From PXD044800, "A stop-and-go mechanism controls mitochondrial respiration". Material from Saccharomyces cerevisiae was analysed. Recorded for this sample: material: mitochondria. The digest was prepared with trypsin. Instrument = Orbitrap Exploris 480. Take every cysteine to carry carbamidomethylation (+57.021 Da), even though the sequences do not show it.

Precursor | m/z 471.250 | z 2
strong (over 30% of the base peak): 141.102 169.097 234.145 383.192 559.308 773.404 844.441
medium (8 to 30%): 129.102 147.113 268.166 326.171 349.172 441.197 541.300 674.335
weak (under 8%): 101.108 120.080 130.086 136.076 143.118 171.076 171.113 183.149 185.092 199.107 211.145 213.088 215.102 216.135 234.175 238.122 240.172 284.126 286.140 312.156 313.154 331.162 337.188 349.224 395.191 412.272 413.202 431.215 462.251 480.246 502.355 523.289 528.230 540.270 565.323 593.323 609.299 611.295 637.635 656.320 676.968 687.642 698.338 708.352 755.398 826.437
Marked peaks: 101.108 -> imm K, 129.102 -> y1-H2O, 130.086 -> y1-NH3, 141.102 -> a2, 143.118 -> int AV-CO, 147.113 -> y1, 169.097 -> b2, 171.113 -> int AV, 183.149 -> int PL-CO, 185.092 -> int DP-CO, 211.145 -> int PL, 213.088 -> int DP, 215.102 -> int VD, 216.135 -> y2-H2O, 234.145 -> y2, 240.172 -> a3, 268.166 -> b3, 286.140 -> int AVD, 312.156 -> int VDP, 326.171 -> int DPL, 331.162 -> y3-H2O, 349.172 -> y3, 383.192 -> b4, 413.202 -> int PLDS, 441.197 -> int DPLD, 462.251 -> y4, 480.246 -> b5, 541.300 -> y5-H2O, 559.308 -> y5, 656.320 -> y6-H2O, 674.335 -> y6, 708.352 -> b7, 755.398 -> y7-H2O, 773.404 -> y7, 826.437 -> y8-H2O, 844.441 -> y8
Proposed sequence: PAVDPLDSK
How sure: high, 99%
Monoisotopic mass: 940.4866 Da | Cleavages seen: 8 of 8 | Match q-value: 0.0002 | Protein: ATP synthase subunit beta, mitochondrial (ATP2, P00830) | Protein positions: 379-387 | Species: Saccharomyces cerevisiae | Measured neutral mass: 940.485 Da | Peptide ends: one end was not made by the enzyme | Residues the ladder does not order: none